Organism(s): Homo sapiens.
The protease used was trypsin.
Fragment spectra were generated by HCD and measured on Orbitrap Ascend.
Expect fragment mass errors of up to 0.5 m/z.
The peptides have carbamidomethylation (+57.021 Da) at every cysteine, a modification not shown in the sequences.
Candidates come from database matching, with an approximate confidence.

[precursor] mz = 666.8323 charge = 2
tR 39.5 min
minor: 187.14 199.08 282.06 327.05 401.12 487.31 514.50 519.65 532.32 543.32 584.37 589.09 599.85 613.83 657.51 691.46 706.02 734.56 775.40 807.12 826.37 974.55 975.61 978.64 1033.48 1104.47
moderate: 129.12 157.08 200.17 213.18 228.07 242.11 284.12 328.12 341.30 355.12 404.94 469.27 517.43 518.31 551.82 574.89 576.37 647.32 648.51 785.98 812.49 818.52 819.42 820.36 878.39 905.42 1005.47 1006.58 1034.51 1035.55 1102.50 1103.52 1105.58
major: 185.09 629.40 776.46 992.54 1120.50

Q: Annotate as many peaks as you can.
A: 284.12 -> y2, 355.12 -> y3, 469.27 -> y4, 629.40 -> y5, 776.46 -> y6, 905.42 -> y7, 992.54 -> y8, 1120.50 -> y9, 213.18 -> b2, 341.30 -> b3, 978.64 -> b8, 974.55 -> y8-H2O, 1102.50 -> y9-H2O, 1103.52 -> y9-NH3, 185.09 -> y1 or a2, 1104.47 -> y9-NH3 iso1

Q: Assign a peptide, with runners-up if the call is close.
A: VLQSEFCNAVR(+10), probability 99%

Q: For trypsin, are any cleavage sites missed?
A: Missed cleavages: none.

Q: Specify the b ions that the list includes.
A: b2, b3 and b8.

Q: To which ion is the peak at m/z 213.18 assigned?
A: The peak at m/z 213.18 is assigned to b2, which represents the first 2 residues (VL), charge 1+.

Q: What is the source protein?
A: Protein lin-7 homolog C (LIN7C, Q9NUP9), residues 41 to 51.